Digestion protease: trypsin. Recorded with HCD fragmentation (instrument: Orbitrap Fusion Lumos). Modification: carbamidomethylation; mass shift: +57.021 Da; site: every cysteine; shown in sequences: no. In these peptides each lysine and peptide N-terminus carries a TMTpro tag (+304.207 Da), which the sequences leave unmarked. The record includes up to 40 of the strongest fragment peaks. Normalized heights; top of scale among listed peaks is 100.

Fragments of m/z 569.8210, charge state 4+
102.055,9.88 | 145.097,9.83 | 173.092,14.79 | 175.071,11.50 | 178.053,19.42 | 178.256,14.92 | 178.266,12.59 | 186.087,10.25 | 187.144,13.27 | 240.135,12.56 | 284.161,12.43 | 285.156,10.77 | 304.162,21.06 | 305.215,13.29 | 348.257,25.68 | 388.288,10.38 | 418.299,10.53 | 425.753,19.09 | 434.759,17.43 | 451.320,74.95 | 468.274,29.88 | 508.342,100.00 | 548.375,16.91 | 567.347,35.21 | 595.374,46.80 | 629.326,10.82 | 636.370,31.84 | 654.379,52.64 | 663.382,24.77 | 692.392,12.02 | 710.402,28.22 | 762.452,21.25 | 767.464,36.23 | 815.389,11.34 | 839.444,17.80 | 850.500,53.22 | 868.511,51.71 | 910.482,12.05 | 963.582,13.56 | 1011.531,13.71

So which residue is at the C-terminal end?
K = lysine.

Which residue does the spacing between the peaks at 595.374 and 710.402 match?
The interval measures 115.028 and matches aspartate (D), residue mass 115.027.

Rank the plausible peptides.
YVSLTIQGVTAEDSGK (very high)

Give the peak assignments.
102.055 (imm. E); 145.097 (int. TA-CO); 173.092 (int. TA); 186.087 (int. QG); 285.156 (int. QGV); 305.215 (tag ion); 451.320 (y1); 468.274 (b1); 508.342 (y2); 567.347 (b2); 595.374 (y3); 636.370 (b3-H2O); 654.379 (b3); 692.392 (y4-H2O); 710.402 (y4); 767.464 (b4); 839.444 (y5); 850.500 (b5-H2O); 868.511 (b5); 910.482 (y6); 963.582 (b6-H2O); 1011.531 (y7)

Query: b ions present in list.
b1, b2, b3, b4 and b5.